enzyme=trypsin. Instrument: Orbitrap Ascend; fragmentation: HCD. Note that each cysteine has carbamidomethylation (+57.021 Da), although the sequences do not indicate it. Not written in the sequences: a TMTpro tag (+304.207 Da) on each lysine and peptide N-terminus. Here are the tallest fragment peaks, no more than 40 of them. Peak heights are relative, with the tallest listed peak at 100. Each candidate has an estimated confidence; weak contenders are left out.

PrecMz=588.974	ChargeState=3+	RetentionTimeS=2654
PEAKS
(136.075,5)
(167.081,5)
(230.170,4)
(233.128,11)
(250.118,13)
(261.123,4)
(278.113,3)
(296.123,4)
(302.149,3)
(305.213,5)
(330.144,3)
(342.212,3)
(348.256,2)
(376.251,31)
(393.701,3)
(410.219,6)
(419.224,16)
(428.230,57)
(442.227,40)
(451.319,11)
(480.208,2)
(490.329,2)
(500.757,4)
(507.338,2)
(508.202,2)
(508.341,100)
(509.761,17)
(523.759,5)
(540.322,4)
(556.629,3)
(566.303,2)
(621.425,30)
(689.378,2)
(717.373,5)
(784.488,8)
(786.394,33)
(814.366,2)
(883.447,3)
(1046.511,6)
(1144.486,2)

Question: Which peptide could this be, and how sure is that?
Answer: APDES[+79.9663]PYIGK
Confidence: 0.99

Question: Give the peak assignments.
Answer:
ion	m/z
imm(Y)	136.08
int. PY-CO	233.13
int. PY	261.12
cleaved tag	305.21
a1	348.26
b1	376.25
y1	451.32
y2-H2O	490.33
y2	508.34
y3	621.43
a4	689.38
b4	717.37
y4	784.49
b5-H3PO4	786.39
b6-H3PO4	883.45
b7-H3PO4	1046.51
b7	1144.49

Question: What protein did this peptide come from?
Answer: Centriolin (CNTRL, Q7Z7A1), residues 381 to 390.

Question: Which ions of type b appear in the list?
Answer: b1, b4 and b7.

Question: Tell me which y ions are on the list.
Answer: y1, y2, y3 and y4.

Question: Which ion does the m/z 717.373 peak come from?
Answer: Ion: b4. m/z: 717.373. Corresponds to the first 4 residues (APDE), charge 1+.